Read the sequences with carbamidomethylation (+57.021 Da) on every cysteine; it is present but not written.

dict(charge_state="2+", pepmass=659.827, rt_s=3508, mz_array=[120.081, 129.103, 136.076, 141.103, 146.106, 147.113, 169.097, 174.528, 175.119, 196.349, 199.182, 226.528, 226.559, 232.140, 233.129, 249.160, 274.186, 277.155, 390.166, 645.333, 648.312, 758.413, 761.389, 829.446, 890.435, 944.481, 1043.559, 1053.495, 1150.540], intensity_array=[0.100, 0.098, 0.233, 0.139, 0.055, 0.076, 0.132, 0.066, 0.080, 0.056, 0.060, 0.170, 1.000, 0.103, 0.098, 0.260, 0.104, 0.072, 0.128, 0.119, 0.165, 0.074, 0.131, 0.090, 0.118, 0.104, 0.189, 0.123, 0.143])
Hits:
1. PAPYEIMVADGR, probability 0.99
Chemical formula: C58H91N15O18S; Monoisotopic mass: 1317.6387 Da; Bonds covered: 7 of 11; From protein: Calcofluor white hypersensitive protein (FOMPIDRAFT_1128153, S8E2U4); Observed mass: 1317.639 Da; Stretches of unproven order: P1-A2, M7-D10
Peak annotations: 175.12 is y1; 232.14 is y2; 648.31 is y6; 761.39 is y7; 890.44 is y8; 1053.50 is y9; 1150.54 is y10; 169.10 is b2; 141.10 is a2; 390.17 is int PYE; 136.08 is imm. Y

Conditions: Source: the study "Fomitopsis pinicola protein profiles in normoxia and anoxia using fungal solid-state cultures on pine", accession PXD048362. The sample was prepared from Fomitopsis pinicola. Proteins were digested with trypsin. Acquisition instrument: Orbitrap Exploris 480.